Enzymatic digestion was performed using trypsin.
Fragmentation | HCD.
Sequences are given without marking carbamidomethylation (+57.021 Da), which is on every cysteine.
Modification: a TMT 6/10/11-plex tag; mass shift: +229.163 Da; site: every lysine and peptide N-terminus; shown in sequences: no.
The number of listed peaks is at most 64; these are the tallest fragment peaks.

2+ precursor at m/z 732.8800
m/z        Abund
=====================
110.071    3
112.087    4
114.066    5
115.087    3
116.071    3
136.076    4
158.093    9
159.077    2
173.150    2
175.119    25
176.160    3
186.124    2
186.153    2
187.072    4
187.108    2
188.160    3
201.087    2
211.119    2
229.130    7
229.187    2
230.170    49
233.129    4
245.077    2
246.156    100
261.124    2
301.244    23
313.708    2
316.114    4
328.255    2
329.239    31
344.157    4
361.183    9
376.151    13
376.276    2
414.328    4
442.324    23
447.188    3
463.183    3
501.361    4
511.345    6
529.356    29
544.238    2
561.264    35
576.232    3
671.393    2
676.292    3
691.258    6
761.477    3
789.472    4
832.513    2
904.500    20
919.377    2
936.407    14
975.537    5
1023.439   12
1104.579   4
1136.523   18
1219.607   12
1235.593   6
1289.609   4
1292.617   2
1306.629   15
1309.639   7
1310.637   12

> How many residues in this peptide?
The peptide is 11 residues long.

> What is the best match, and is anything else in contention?
* VLSPYDAEDAR (high, 99%)

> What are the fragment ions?
246.156 y2, 230.170 cleaved tag, 561.264 y5, 329.239 b1, 529.356 b3, 175.119 y1, 442.324 b2, 301.244 a1, 904.500 b6, 1136.523 y10, 936.407 y8, 376.151 internal PYD, 1023.439 y9, 1219.607 b9, 158.093 y1-NH3, 361.183 y3, 229.130 y2-NH3, 511.345 b3-H2O, 691.258 internal PYDAED, 975.537 b7, 501.361 a3, 112.087 imm(R-NH3), 187.072 internal DA, 344.157 y3-NH3, 136.076 imm(Y), 233.129 internal PY-CO, 789.472 b5, 316.114 internal DAE, 1104.579 b8, 414.328 a2, 447.188 internal PYDA, 676.292 y6, 761.477 a5, 576.232 internal PYDAE, 463.183 internal SPYD, 201.087 internal AE, 919.377 y8-NH3, 261.124 internal PY, 159.077 internal DA-CO, 245.077 internal ED, 544.238 y5-NH3

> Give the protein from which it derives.
Pyruvate dehydrogenase E1 component subunit beta, mitochondrial (Pdhb, Q7K5K3), residues 170 to 180.

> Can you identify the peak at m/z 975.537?
Ion: b7. m/z: 975.537. Corresponds to the first 7 residues (VLSPYDA), charge 1+.

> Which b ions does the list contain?
b1, b2, b3, b5, b6, b7, b8 and b9.